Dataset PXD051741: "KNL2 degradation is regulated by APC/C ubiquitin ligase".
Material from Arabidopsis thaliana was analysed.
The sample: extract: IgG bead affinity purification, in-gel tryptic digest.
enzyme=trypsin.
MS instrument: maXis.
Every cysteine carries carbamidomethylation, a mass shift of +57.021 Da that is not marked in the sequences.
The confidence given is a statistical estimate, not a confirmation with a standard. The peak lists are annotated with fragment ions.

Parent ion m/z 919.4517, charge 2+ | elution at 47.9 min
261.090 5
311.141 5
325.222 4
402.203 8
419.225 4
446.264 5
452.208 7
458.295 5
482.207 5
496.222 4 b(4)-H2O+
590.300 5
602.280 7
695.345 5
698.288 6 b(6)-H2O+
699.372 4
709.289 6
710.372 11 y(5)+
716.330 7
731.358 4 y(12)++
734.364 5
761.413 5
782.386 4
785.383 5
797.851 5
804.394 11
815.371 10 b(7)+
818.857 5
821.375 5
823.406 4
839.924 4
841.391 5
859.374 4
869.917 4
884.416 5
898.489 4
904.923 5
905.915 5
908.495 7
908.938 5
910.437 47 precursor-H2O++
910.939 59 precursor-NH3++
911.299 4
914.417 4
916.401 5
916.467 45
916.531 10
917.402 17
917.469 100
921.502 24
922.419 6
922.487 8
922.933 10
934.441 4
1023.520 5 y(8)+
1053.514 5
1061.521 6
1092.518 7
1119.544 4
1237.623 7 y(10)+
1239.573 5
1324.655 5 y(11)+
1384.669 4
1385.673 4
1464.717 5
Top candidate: QTFHSDVVVDLVCYR
Confidence: 90%
Other contenders: none
Mods: only the fixed ones | Precursor mass error: +3.3 ppm | Precursor neutral mass: 1836.889 Da | Residues the ladder does not order: Q1-F3, D6-V7, V8-D10, L11-R15